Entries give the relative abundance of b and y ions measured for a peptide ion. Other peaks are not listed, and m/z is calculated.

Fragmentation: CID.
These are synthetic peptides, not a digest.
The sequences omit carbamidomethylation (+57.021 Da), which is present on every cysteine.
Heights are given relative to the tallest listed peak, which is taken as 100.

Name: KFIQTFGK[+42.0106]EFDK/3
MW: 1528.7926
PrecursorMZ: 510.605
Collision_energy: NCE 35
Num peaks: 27
147.11 1 y1
259.16 2 b4²⁺
262.14 5 y2
276.17 2 b2
309.68 9 b5²⁺
354.68 5 y5²⁺
383.19 41 y6²⁺
389.25 10 b3
409.21 9 y3
411.73 8 b7²⁺
456.73 21 y7²⁺
496.78 12 b8²⁺
517.31 5 b4
538.25 16 y4
561.30 7 b9²⁺
571.28 6 y9²⁺
618.36 35 b5
627.82 1 y10²⁺
634.84 7 b10²⁺
692.35 22 b11²⁺
701.36 2 y11²⁺
708.36 10 y5
765.43 100 b6
822.45 2 b7
912.45 7 y7
992.56 1 b8
1013.49 2 y8

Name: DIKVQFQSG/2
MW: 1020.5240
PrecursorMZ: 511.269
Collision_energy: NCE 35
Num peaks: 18
163.07 25 y2
228.64 2 b4²⁺
229.12 25 b2
291.13 17 y3
357.21 18 b3
366.21 1 b6²⁺
397.21 7 y7²⁺
430.24 29 b7²⁺
438.20 91 y4
453.76 6 y8²⁺
456.28 25 b4
473.75 78 b8²⁺
566.26 23 y5
584.34 100 b5
665.33 39 y6
731.41 32 b6
793.42 73 y7
859.47 82 b7

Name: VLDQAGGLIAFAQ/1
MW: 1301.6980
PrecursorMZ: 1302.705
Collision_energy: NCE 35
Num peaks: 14
436.22 1 y4
549.30 1 y5
641.33 2 b7
662.39 1 y6
719.41 4 y7
754.41 17 b8
776.43 9 y8
847.47 3 y9
867.49 42 b9
938.53 42 b10
975.53 4 y10
1085.60 88 b11
1090.55 6 y11
1156.64 100 b12

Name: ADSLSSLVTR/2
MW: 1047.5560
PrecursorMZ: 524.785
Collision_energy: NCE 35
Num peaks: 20
175.12 5 y1
187.07 6 b2
274.10 8 b3
276.17 24 y2
288.18 3 y5²⁺
375.24 32 y3
387.19 14 b4
388.24 3 y7²⁺
431.75 13 y8²⁺
474.22 14 b5
488.32 17 y4
489.27 5 y9²⁺
561.25 5 b6
575.35 33 y5
662.38 100 y6
674.34 14 b7
773.40 13 b8
775.47 10 y7
862.50 18 y8
874.45 6 b9

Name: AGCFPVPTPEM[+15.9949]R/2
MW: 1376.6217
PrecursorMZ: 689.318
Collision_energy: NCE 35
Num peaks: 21
289.10 11 b3
322.15 1 y2
373.68 2 y6²⁺
436.16 14 b4
471.74 4 y8²⁺
533.22 3 b5
545.27 10 y9²⁺
548.25 25 y4
625.29 4 y10²⁺
632.29 67 b6
649.30 2 y5
653.80 3 y11²⁺
729.34 2 b7
746.35 100 y6
830.39 17 b8
845.42 4 y7
942.47 64 y8
1056.48 2 b10
1089.54 5 y9
1203.52 1 b11
1249.57 1 y10

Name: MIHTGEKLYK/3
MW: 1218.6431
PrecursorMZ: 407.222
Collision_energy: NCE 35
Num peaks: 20
147.11 3 y1
245.13 10 b2
276.18 2 y4²⁺
310.18 3 y2
335.15 1 b6²⁺
369.21 5 y6²⁺
382.19 5 b3
399.20 4 b7²⁺
419.74 7 y7²⁺
423.26 5 y3
455.74 3 b8²⁺
483.24 1 b4
488.27 100 y8²⁺
537.28 7 b9²⁺
540.26 1 b5
544.81 85 y9²⁺
551.36 3 y4
669.30 2 b6
737.42 3 y6
838.47 5 y7

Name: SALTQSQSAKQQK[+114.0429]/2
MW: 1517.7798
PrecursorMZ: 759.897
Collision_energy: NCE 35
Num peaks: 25
261.16 30 y1
272.16 6 b3
373.21 14 b4
389.21 13 y2
466.25 2 y7²⁺
501.27 11 b5
517.27 3 y3
565.79 13 b11²⁺
573.80 14 y9²⁺
588.30 18 b6
624.32 75 y10²⁺
629.82 6 b12²⁺
645.37 42 y4
680.86 30 y11²⁺
716.36 57 b7
803.39 100 b8
874.43 21 b9
931.50 19 y7
1002.52 10 b10
1018.53 85 y8
1130.58 18 b11
1146.59 12 y9
1247.63 12 y10
1258.64 64 b12
1360.72 2 y11

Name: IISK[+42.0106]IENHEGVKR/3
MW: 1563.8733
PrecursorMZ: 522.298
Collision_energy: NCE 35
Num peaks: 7
227.18 5 b2
420.23 1 y7²⁺
484.31 4 b4
541.29 4 y9²⁺
626.34 3 y10²⁺
669.86 100 y11²⁺
726.44 9 b6

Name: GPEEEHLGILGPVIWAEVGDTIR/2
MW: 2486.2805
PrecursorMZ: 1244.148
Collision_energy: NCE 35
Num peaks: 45
389.25 7 y3
504.28 2 y4
542.21 2 b5
561.30 7 y5
566.79 1 b11²⁺
660.37 10 y6
664.85 1 b13²⁺
679.27 15 b6
763.42 1 y14²⁺
789.41 6 y7
792.35 37 b7
814.43 1 b15²⁺
849.37 14 b8
860.45 14 y8
905.02 3 y17²⁺
962.46 54 b9
964.00 28 b18²⁺
973.55 18 y18²⁺
992.51 1 b19²⁺
1038.07 5 y19²⁺
1046.53 32 y9
1050.03 2 b20²⁺
1075.54 70 b10
1100.55 2 b21²⁺
1102.59 12 y20²⁺
1132.56 32 b11
1157.09 2 b22²⁺
1159.61 16 y10
1167.11 2 y21²⁺
1215.64 6 y22²⁺
1229.62 1 b12
1258.68 2 y11
1328.68 8 b13
1355.73 44 y12
1412.75 100 y13
1441.77 15 b14
1525.84 71 y14
1627.85 6 b15
1638.92 11 y15
1695.94 55 y16
1698.89 6 b16
1809.03 16 y17
1827.93 5 b17
1927.00 4 b18
1946.09 3 y18